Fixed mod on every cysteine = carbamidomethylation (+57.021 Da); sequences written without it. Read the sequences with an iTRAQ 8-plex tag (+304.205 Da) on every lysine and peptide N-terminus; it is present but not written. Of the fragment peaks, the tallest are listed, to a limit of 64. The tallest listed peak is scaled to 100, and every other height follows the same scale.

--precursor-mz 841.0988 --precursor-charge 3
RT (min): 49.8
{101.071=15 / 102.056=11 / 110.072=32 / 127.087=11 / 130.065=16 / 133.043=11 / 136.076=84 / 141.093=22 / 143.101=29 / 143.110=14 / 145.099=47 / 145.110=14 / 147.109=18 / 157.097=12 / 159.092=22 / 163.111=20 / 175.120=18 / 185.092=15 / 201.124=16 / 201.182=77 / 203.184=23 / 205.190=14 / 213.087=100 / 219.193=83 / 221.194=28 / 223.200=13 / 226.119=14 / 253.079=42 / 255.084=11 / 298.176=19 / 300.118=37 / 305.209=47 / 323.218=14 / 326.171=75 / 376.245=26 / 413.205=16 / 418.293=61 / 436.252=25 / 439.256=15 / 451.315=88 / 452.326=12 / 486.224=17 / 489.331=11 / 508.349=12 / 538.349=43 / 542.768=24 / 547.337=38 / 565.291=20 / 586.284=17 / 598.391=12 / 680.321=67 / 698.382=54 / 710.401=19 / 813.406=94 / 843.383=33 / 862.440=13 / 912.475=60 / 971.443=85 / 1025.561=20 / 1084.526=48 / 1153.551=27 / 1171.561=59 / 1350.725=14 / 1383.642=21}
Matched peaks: [(213.087, "internal-PD"), (813.406, "y4"), (451.315, "y1"), (971.443, "b5"), (136.076, "Y immonium"), (326.171, "internal-PDL"), (680.321, "b3"), (912.475, "y5"), (1171.561, "b7"), (698.382, "y3"), (1084.526, "b6"), (538.349, "y2"), (300.118, "internal-SPD"), (843.383, "b4"), (1153.551, "b7-H2O"), (436.252, "b1"), (1383.642, "b9"), (1025.561, "y6"), (565.291, "b2"), (298.176, "internal-LSP"), (201.124, "internal-LS"), (413.205, "internal-LSPD"), (185.092, "internal-SP"), (101.071, "Q immonium"), (439.256, "internal-PDLL"), (1350.725, "y9"), (157.097, "internal-SP-CO"), (133.043, "C(cam) immonium"), (102.056, "E immonium")]
Candidate peptides:
- MEDYQLSPDLLVDCSK (confidence 99%)
Formula: C95[13C]14H177N25[15N]2O36S2
Calculated mass: 2520.2701 Da
Explained intensity: 57%
Cleavages seen: 14 of 15
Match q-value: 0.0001
Peptide ends: one end was not made by the enzyme

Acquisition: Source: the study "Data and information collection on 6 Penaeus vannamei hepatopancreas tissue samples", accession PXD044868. Material from Penaeus vannamei was analysed. Sample conditions: material: hepatopancreas; treatment: white spot syndrome virus infection; time: 12 h post infection. Digest: trypsin. Instrument of acquisition: Q Exactive HF.